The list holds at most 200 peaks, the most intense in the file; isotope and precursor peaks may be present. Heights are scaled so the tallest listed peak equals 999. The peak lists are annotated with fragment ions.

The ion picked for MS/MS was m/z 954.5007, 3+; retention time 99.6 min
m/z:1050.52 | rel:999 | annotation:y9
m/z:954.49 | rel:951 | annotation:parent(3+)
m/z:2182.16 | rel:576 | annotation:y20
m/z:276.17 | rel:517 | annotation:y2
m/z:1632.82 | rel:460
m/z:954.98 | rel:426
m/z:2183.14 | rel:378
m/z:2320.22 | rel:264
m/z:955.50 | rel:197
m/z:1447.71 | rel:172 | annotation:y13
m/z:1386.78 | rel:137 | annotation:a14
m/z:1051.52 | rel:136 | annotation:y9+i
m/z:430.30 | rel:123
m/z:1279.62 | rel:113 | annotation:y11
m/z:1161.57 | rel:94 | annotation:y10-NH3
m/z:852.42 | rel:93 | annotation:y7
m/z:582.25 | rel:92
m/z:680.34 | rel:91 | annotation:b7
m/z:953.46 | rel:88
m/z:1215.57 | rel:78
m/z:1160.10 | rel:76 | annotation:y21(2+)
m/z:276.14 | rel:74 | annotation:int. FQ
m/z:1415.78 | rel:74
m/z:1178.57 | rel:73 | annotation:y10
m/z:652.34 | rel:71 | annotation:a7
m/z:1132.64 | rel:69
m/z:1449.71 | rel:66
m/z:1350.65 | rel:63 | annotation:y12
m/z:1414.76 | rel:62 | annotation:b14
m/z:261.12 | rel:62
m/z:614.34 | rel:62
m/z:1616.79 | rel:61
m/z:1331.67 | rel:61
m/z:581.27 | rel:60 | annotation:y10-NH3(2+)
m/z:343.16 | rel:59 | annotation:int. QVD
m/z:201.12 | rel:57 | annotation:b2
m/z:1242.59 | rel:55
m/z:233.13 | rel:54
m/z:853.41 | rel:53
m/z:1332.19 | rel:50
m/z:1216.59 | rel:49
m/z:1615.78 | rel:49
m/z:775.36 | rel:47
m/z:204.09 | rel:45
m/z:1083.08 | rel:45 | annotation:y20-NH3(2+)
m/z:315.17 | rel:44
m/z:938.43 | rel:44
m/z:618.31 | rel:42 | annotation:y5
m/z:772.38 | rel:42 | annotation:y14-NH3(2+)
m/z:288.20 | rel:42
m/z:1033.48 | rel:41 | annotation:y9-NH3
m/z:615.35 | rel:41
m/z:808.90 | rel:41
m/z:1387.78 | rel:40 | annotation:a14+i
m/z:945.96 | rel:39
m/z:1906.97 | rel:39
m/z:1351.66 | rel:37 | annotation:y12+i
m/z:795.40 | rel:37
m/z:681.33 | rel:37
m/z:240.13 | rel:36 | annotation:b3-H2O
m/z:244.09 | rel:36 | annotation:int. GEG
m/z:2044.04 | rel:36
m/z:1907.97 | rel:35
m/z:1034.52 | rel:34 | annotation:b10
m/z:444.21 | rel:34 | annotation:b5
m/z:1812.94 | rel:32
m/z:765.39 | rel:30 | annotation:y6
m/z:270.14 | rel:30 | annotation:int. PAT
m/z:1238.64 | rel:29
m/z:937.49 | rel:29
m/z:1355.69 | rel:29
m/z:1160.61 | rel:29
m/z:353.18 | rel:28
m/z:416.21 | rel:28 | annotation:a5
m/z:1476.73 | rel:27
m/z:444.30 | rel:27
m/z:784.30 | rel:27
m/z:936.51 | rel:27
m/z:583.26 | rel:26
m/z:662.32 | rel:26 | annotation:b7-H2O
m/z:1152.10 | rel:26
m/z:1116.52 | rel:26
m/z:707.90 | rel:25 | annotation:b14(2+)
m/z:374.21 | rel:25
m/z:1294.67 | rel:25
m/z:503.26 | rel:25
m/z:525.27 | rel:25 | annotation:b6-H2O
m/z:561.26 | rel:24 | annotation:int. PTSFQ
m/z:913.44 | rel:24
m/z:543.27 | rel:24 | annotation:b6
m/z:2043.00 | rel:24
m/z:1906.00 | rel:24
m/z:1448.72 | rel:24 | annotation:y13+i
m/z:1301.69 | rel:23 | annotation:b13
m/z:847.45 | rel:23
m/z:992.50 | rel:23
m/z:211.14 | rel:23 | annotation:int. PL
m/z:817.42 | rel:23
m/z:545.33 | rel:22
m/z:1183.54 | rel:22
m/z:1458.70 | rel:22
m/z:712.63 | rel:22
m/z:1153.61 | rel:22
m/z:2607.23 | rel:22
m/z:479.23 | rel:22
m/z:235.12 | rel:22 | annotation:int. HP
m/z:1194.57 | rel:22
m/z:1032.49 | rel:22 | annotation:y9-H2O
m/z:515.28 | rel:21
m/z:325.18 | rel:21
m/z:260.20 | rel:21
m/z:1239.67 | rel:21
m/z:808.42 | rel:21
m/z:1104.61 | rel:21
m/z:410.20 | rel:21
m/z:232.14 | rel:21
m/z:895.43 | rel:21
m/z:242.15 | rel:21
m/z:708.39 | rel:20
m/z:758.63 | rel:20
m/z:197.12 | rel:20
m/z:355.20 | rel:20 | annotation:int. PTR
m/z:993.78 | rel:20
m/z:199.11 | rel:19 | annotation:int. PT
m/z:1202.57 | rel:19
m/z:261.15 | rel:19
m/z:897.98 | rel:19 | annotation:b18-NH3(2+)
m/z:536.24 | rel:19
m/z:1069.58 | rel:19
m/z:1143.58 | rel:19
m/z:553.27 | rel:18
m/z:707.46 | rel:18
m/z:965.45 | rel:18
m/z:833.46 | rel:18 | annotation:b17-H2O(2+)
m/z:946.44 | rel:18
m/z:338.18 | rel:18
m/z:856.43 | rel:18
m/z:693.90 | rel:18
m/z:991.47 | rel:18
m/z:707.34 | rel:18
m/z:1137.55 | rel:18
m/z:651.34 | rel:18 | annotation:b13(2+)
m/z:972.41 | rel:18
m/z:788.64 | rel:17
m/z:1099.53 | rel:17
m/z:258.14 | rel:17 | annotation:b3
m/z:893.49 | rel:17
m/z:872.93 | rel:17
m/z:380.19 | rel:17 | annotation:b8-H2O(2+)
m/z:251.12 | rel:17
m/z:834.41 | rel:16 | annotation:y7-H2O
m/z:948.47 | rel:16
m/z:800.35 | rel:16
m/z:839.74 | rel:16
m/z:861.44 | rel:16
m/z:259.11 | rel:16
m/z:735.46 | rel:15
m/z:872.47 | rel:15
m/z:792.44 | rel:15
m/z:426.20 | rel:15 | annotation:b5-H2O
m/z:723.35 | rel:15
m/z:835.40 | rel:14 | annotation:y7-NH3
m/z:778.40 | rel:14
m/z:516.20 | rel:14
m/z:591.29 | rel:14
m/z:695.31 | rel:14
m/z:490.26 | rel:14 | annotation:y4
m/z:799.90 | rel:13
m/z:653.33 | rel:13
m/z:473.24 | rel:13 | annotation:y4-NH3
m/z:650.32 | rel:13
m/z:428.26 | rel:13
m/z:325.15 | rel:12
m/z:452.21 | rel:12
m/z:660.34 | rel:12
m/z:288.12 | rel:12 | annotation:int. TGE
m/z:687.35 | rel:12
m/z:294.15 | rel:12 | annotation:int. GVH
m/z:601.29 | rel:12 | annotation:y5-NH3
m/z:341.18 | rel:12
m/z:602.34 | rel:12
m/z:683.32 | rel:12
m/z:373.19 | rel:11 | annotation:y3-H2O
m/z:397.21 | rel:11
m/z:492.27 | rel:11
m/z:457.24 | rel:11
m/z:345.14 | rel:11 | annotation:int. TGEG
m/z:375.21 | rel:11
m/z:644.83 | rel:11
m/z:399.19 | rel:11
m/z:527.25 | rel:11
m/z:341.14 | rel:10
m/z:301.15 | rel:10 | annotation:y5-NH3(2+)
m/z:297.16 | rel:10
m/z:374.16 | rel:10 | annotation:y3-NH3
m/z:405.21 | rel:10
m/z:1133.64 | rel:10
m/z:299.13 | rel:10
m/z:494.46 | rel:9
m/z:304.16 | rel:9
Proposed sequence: VTGEGVHPTRPLGLPATQPTSFQVDTR (almost certain, 99%)
Modified residues: none | Formula: C125H201N37O40 | Precursor error: -1.0 ppm | Intensity explained: 51% | Cleavages seen: 17 of 26 | Neutral mass: 2860.480 Da | Order taken from the database: V1-T2, E4-G5, P8-R10, P11-G13, P19-T20, V24-D25, T26-R27

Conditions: The sample originates from Schistosoma mansoni. Enzymatic digestion was performed using trypsin.